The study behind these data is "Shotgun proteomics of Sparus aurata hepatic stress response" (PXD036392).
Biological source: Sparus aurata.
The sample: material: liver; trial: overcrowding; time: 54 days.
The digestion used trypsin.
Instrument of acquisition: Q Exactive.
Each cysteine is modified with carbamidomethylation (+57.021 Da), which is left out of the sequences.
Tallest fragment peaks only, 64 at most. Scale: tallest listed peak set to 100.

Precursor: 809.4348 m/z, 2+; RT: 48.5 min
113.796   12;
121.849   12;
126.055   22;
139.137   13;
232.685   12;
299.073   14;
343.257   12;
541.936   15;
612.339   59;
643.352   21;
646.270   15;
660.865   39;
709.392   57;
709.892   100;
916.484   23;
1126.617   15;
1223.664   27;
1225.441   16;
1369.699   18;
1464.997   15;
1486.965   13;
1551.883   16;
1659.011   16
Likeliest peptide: AEPPPPLTTAPAQATR (0.90)
Modified residues: none; Elemental formula: C71H116N20O23; Theoretical neutral mass: 1616.8522 Da; Error: +1.7 ppm; Share of listed intensity explained: 43%; Protein: Family with sequence similarity 162 member A (FAM162A, A0A671W726); Precursor neutral mass: 1616.855 Da; Stretches of unproven order: A1-E2, P6-L7, T8-A10, P11-R16
Assignments:
mz,ion
612.339,y12++
643.352,y6
660.865,y13++
709.392,y14++
916.484,y9
1126.617,y11
1223.664,y12